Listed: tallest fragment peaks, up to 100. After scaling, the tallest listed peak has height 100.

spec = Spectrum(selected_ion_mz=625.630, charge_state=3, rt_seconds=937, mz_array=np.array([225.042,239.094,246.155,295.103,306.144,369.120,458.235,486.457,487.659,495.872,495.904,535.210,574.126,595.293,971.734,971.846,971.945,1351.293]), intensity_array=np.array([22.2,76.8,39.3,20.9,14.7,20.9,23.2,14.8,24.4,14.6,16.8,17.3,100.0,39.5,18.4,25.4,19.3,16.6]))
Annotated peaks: y_2 = 246.155, b_3 = 306.144, y_4 = 458.235, y_5 = 595.293
Best match: YAAYKNSGVNPDHPDAR
Chance of being right: 0.90
Mods: none | Theoretical neutral mass: 1873.8707 Da | Share of listed intensity explained: 22% | Bonds covered: 4 of 16 | From protein: Pyruvate-flavodoxin oxidoreductase 2 (SS50377_18347, K7R5F6) | Location: 197-213 | Observed mass: 1873.868 Da | Residues whose order the peaks leave open: Y1-A3, Y4-D12, P14-D15, A16-R17

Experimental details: The sample was prepared from Spironucleus salmonicida. Sample conditions: extract: native anti-HA co-immunoprecipitation eluate. Protease for the digest: trypsin. Spectrometer: Orbitrap Fusion Lumos.